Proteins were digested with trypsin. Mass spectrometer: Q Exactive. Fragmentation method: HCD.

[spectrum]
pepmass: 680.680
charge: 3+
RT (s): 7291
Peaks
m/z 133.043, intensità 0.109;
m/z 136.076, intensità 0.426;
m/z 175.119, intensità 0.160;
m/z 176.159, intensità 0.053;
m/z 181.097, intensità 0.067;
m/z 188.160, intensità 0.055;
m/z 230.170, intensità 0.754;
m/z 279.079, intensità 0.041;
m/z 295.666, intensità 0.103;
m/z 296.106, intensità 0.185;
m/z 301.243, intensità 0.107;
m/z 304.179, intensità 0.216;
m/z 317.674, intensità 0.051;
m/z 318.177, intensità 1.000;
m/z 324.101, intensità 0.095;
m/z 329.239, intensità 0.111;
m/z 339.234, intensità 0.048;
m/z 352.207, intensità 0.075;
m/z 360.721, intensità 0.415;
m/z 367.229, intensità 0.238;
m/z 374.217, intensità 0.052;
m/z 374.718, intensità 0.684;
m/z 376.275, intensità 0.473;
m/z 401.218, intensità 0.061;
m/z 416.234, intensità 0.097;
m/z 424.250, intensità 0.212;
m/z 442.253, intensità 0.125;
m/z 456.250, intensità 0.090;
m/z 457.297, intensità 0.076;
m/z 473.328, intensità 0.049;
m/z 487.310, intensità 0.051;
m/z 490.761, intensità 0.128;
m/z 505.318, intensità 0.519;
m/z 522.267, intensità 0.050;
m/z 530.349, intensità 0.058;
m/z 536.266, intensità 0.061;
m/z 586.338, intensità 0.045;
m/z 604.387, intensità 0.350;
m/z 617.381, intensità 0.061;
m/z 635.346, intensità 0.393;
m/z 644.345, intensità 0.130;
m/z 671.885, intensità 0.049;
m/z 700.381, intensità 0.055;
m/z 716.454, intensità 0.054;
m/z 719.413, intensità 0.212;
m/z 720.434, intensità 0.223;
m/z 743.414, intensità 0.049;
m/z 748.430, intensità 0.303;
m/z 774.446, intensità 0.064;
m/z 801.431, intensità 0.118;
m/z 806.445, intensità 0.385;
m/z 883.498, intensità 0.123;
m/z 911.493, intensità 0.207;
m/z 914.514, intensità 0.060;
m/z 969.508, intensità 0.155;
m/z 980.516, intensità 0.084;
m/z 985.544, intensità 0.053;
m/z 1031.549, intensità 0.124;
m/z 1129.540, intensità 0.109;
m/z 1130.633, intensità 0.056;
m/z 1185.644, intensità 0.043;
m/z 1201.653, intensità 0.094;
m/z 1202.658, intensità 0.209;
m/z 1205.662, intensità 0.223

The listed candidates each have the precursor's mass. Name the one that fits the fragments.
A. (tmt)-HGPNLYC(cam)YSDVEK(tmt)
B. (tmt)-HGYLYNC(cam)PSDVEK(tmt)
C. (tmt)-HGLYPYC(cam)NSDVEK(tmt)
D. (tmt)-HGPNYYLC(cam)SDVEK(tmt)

Best fit: A

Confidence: very strong, 99%
Fragment annotation: 133.043 = immonium C(cam), 136.076 = immonium Y, 230.170 = tag ion, 296.106 = int(YC(cam)-CO), 318.177 = b4++, 324.101 = int(YC(cam)), 339.234 = a1, 367.229 = b1, 374.718 = b5++, 376.275 = y1, 424.250 = b2, 456.250 = b6++, 487.310 = y2-H2O, 505.318 = y2, 536.266 = b7++, 604.387 = y3, 635.346 = b4, 719.413 = y4, 720.434 = a5, 748.430 = b5, 806.445 = y5, 883.498 = a6, 911.493 = b6, 969.508 = y6, 1129.540 = y7